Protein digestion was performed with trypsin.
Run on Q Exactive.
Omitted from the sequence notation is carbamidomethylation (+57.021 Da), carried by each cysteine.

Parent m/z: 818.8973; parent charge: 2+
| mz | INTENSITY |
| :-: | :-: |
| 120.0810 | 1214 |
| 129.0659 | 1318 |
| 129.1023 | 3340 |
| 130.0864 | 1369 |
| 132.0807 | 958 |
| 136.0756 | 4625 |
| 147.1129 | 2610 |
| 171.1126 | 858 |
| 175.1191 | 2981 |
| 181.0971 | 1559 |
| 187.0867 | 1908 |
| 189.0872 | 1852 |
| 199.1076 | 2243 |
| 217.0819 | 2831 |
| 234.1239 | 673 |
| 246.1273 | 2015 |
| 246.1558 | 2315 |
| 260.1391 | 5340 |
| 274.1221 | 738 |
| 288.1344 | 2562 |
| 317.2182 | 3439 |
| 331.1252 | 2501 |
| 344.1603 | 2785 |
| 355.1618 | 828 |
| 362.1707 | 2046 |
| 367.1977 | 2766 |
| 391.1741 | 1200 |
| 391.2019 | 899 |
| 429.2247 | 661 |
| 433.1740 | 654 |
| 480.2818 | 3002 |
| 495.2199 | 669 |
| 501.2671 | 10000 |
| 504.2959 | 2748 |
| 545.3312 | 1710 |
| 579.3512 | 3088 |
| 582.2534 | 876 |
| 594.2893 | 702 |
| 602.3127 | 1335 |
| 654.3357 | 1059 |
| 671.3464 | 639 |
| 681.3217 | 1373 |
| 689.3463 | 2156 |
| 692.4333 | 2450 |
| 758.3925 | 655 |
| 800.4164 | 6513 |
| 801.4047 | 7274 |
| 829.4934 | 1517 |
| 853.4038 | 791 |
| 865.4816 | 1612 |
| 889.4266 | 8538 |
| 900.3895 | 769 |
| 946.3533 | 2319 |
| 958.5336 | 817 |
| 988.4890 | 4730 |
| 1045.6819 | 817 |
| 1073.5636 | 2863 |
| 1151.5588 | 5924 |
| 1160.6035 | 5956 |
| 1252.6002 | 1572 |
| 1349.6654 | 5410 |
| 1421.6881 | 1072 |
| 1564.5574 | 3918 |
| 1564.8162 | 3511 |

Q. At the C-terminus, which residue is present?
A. Residue: lysine (K).

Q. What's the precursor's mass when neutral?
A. 1635.780 Da; that is (m/z − 1.00728) times 2.

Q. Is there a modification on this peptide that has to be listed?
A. None.

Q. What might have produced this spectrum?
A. TWPTYVAESTPQEK
How sure: very high, 99%

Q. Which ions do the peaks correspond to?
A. {"129.10": "y(1)-H2O", "130.09": "y(1)-NH3", "136.08": "immonium Y", "147.11": "y(1)", "171.11": "int(VA)", "181.10": "int(PT-H2O)", "189.09": "int(ST)", "199.11": "int(PT)", "260.14": "a(2)", "288.13": "b(2)", "344.16": "int(PTY-H2O)", "355.16": "int(PQE)", "362.17": "int(PTY)", "501.27": "y(4)", "602.31": "y(5)", "689.35": "y(6)", "889.43": "y(8)", "988.49": "y(9)", "1151.56": "y(10)", "1252.60": "y(11)", "1349.67": "y(12)"}
Likely interfering peptide: SENFSDEHIVLGYK, 2+, precursor 819.40. Ions: b(2) 217.08, b(3) 331.13, y(3) 367.20, y(4) 480.28, y(5) 579.35, y(6) 692.43, y(7) 829.49, b(8) 946.35, y(8) 958.53, y(9) 1073.56